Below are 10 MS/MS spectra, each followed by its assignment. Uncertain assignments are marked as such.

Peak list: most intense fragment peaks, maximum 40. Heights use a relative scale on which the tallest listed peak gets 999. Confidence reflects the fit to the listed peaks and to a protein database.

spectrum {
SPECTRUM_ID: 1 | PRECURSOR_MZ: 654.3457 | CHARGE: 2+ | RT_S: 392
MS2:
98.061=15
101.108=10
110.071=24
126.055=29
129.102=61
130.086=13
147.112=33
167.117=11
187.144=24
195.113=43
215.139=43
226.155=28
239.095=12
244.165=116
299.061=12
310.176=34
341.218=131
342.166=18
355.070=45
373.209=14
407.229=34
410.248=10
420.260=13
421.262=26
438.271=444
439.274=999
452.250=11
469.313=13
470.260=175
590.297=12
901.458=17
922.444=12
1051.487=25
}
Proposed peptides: unassigned

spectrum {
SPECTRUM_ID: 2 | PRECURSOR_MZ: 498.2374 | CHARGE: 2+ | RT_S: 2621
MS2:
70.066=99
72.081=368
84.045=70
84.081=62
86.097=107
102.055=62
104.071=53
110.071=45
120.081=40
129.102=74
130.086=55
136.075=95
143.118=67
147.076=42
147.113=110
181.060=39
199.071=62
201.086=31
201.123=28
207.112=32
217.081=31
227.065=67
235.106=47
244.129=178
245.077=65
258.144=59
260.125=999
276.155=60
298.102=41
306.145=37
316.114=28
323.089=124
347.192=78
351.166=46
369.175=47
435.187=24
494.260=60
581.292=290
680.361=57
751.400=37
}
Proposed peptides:
1) EDAVSFAEK	0.99
Formula: C43H66N10O17
Monoisotopic mass: 994.4607 Da
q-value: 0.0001
Matched peaks: 72.081: immonium V | 84.045: immonium E-H2O | 84.081: immonium K-NH3 | 102.055: a1 | 120.081: immonium F | 129.102: y1-H2O | 130.086: y1-NH3 | 147.113: y1 | 217.081: a2 | 227.065: b2-H2O | 245.077: b2 | 258.144: y2-H2O | 276.155: y2 | 298.102: b3-H2O | 306.145: int. SFA | 316.114: b3 | 347.192: y3 | 435.187: int. SFAE | 494.260: y4 | 581.292: y5 | 680.361: y6 | 751.400: y7

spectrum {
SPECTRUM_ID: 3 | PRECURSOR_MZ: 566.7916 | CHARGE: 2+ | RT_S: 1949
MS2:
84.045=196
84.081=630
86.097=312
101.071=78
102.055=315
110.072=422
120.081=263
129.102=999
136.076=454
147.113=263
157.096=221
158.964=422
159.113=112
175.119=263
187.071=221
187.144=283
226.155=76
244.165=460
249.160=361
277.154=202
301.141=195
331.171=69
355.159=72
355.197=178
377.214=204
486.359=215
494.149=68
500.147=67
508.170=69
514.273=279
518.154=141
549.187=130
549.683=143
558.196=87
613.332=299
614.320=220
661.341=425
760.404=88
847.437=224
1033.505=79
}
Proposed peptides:
1) VGESVFHTTR	0.99
Formula: C49H77N15O16
Monoisotopic mass: 1131.5673 Da
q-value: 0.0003
Matched peaks: 84.045: immonium E-H2O | 102.055: immonium E | 110.072: immonium H | 120.081: immonium F | 129.102: a2 | 157.096: b2 | 175.119: y1 | 331.171: y5(2+) | 355.159: b4-H2O | 377.214: y3 | 514.273: y4 | 661.341: y5 | 760.404: y6 | 847.437: y7 | 1033.505: y9

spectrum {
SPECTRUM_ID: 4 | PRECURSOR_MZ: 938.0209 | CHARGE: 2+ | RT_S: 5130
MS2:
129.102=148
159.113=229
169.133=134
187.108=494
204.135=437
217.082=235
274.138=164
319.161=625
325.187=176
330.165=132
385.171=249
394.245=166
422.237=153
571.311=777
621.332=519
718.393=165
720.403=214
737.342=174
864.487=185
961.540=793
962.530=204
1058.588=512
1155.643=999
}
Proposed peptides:
1) PAGPVQAVPPPPPVPTEPK	0.90
Formula: C88H139N21O24
Monoisotopic mass: 1874.0302 Da
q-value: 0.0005
Matched peaks: 129.102: y1-H2O | 325.187: int. PVQ | 394.245: a5 | 422.237: b5 | 571.311: y5 | 621.332: b7 | 718.393: y14-H2O(2+) | 720.403: b8 | 864.487: y8 | 961.540: y9 | 1058.588: y10 | 1155.643: y11

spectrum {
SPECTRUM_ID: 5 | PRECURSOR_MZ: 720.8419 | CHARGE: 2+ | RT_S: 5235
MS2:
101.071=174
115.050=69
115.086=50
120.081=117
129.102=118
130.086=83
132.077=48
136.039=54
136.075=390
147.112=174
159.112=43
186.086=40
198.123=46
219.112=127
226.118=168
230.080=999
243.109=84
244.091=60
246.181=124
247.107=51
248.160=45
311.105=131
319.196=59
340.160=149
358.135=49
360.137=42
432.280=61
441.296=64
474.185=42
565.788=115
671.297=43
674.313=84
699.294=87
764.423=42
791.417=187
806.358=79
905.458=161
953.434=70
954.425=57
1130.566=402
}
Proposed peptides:
1) YM(ox)PQNPC(mmts)IIATK	0.90
Formula: C62H101N15O18S3
Monoisotopic mass: 1439.6611 Da
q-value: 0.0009
Matched peaks: 101.071: immonium Q | 129.102: y1-H2O | 130.086: y1-NH3 | 136.075: immonium Y | 147.112: y1 | 247.107: b2-CH4SO | 248.160: y2 | 311.105: b2 | 319.196: y3 | 340.160: int. PQN | 360.137: int. PC(mmts)I | 432.280: y4 | 474.185: int. NPC(mmts)I | 565.788: y10(2+) | 699.294: int. PQNPC(mmts)I | 791.417: y7 | 905.458: y8 | 1130.566: y10

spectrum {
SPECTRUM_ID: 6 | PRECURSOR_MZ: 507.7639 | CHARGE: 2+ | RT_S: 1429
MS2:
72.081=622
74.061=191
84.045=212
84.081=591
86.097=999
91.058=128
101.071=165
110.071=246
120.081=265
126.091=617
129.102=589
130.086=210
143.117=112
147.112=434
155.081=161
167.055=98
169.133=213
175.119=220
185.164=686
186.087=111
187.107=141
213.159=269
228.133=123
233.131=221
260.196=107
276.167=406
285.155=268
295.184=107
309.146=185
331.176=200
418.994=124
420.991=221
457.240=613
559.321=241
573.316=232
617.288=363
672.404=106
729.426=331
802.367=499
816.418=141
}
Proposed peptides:
1) IVANPEDTR	0.99
Formula: C42H71N13O16
Monoisotopic mass: 1013.5142 Da
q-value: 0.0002
Matched peaks: 72.081: immonium V | 74.061: immonium T | 84.045: immonium E-H2O | 86.097: immonium L/I | 175.119: y1 | 185.164: a2 | 213.159: b2 | 276.167: y2 | 285.155: int. VAN | 309.146: y5(2+) | 617.288: y5 | 802.367: y7

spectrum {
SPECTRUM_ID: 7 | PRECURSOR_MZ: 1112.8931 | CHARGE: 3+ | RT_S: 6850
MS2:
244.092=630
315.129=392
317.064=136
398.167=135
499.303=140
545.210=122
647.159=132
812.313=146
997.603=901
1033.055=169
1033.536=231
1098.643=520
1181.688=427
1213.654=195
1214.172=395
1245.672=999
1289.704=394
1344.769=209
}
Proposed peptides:
1) DQATENTSPLNTPHTSANLVM(ox)TPQGQLLTLK	0.90
Formula: C141H234N40O51S
Monoisotopic mass: 3335.6667 Da
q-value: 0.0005
Matched peaks: 244.092: b2 | 315.129: b3 | 398.167: b4-H2O | 499.303: y9(2+) | 545.210: b5 | 997.603: y9 | 1033.055: y19(2+) | 1098.643: y10 | 1181.688: y11-CH4SO | 1245.672: y11 | 1344.769: y12

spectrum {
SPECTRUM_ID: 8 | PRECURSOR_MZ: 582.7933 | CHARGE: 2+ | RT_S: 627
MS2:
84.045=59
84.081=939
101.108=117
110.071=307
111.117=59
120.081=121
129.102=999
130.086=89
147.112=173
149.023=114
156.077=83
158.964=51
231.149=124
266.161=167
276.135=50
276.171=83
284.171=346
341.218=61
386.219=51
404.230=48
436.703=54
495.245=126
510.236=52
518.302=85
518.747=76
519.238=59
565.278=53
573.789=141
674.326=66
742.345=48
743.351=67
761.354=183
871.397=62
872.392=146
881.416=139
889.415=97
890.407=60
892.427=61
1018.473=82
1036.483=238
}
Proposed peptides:
1) KFQSFQDHK	0.99
Formula: C53H77N15O15
Monoisotopic mass: 1163.5724 Da
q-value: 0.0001
Matched peaks: 84.045: immonium Q-NH3 | 84.081: immonium K-NH3 | 101.108: a1 | 110.071: immonium H | 120.081: immonium F | 129.102: y1-H2O | 130.086: y1-NH3 | 147.112: y1 | 266.161: y2-H2O | 276.135: int. FQ | 276.171: b2 | 284.171: y2 | 386.219: b3-H2O | 404.230: b3 | 436.703: y7-NH3(2+) | 510.236: y4-NH3 | 518.747: y8(2+) | 573.789: parent-H2O(2+) | 674.326: y5 | 743.351: y6-H2O | 761.354: y6 | 871.397: y7-H2O | 872.392: y7-NH3 | 881.416: b7 | 889.415: y7 | 1018.473: b8 | 1036.483: y8

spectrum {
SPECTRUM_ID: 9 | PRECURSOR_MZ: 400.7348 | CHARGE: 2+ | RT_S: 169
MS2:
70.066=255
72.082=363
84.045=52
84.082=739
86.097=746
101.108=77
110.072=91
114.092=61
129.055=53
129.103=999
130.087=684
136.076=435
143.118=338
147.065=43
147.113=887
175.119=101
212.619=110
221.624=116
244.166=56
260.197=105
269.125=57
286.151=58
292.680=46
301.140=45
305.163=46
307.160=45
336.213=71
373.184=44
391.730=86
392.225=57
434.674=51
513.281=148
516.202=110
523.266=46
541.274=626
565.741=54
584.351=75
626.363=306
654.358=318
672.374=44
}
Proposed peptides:
1) ERSPALK	0.99
Formula: C34H61N11O11
Monoisotopic mass: 799.4552 Da
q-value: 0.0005
Matched peaks: 70.066: immonium P | 84.045: immonium E-H2O | 84.082: immonium K-NH3 | 86.097: immonium L/I | 101.108: immonium K | 129.103: y1-H2O | 130.087: y1-NH3 | 147.113: y1 | 260.197: y2 | 269.125: b2-NH3 | 286.151: b2 | 336.213: y6(2+) | 373.184: b3 | 391.730: parent-H2O(2+) | 392.225: parent-NH3(2+) | 513.281: a5 | 523.266: b5-H2O | 541.274: b5 | 626.363: a6 | 654.358: b6

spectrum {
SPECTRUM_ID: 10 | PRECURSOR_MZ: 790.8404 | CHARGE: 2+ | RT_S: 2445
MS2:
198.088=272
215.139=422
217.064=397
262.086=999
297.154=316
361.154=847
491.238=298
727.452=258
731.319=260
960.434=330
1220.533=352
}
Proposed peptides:
1) M(ox)NVEEDVQEEQSK	0.90
Formula: C62H101N17O29S
Monoisotopic mass: 1579.6672 Da
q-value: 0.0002
Matched peaks: 198.088: b2-CH4SO | 262.086: b2 | 297.154: b3-CH4SO | 361.154: b3 | 491.238: y4 | 731.319: y6-NH3 | 1220.533: y10

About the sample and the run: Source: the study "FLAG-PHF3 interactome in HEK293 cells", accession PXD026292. The sample was obtained from Homo sapiens. Conditions of this sample: strain: HEK293T; material: cells (anti-FLAG immunoprecipitate); treatment: empty vector control; time: 48 h after transfection; extract: glycine eluate, trypsin digest. Peptides were produced with trypsin as the protease. Acquired on Q Exactive with HCD.